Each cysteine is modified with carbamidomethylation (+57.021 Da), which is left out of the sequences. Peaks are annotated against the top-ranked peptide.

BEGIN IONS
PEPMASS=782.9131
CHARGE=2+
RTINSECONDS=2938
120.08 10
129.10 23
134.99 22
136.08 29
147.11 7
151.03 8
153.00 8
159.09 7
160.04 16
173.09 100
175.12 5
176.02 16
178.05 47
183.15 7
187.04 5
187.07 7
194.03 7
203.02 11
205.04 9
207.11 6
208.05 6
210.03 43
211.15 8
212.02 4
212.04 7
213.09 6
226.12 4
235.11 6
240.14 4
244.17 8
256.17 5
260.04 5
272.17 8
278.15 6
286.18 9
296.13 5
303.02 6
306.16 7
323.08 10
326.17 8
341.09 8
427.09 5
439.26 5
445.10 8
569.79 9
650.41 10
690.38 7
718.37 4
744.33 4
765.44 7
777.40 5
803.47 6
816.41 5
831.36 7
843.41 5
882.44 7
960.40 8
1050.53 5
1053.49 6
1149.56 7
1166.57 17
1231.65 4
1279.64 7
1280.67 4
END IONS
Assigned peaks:
imm. F: 120.08
imm. Y: 136.08
imm. W: 159.09
y2: 173.09
y3: 286.18
a2: 306.16
a5: 690.38
b5: 718.37
b8: 1053.49
b9-17: 1149.56
b9: 1166.57
b10: 1279.64
First choice: WFQQKYDGIILPG (99%)
Chemical formula: C76H109N17O19 | Precursor mass error: +2.0 ppm | Intensity explained: 31% | Bonds covered: 5 of 12 | Protein match: Large ribosomal subunit protein uL5 (RPL11, P62913) | Protein positions: 165-177 | Protein's organism: Homo sapiens | Observed mass: 1563.812 Da | Residues the ladder does not order: W1-K5, Y6-G8, P12-G13

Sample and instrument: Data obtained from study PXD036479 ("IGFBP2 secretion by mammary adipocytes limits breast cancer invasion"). Sample origin: Homo sapiens. The study asks how IGFBP2 secreted by breast adipocytes limits breast cancer invasion. To find IGFBP2 binding partners, MDA-MB-231 cells were incubated with fibroblast-conditioned medium containing IGFBP2-Clover or recombinant GFP as control, and the medium was cross-linked and GFP-trap immunoprecipitated for label-free proteomics. Sample details: material: conditioned medium; extract: GFP-trap immunoprecipitation after DTBP cross-linking. Cleavage enzyme: trypsin. The instrument was Q Exactive HF, and the fragmentation method was HCD.